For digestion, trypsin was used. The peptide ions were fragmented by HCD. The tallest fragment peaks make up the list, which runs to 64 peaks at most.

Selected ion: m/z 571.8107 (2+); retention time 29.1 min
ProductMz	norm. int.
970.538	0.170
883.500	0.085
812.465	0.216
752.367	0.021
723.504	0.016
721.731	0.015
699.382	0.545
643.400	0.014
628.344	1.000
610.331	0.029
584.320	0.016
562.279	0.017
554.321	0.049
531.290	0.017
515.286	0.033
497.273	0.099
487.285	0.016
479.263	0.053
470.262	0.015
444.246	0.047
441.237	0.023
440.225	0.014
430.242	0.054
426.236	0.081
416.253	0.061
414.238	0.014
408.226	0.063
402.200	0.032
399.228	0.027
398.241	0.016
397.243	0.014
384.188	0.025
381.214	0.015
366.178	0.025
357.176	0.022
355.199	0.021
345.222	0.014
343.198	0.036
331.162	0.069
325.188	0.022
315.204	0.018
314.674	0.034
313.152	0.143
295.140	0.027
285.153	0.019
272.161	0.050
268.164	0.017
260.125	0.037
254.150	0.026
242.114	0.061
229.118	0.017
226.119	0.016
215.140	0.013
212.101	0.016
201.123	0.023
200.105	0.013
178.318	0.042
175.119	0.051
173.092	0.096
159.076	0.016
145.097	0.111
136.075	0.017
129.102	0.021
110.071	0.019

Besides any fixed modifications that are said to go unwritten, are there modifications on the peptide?
No, nothing to report.

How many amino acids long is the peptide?
12 residues in total.

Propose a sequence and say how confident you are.
TASALAPTPASR (confident, 99%)

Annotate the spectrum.
628.34 is y6; 699.38 is y7; 812.47 is y8; 970.54 is y10; 313.15 is b4-H2O; 145.10 is a2; 497.27 is b6-H2O; 173.09 is b2; 883.50 is y9; 426.24 is b5-H2O; 331.16 is b4; 416.25 is a5; 242.11 is b3-H2O; 430.24 is y4; 175.12 is y1; 272.16 is internal SAL; 444.25 is b5; 260.13 is b3; 343.20 is internal ASAL; 314.67 is y6++; 515.29 is b6; 610.33 is y6-H2O; 254.15 is internal SAL-H2O; 357.18 is internal TPAS; 531.29 is y5; 159.08 is internal AS

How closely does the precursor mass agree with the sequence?
-2.0 ppm, based on a calculated m/z of 571.8118.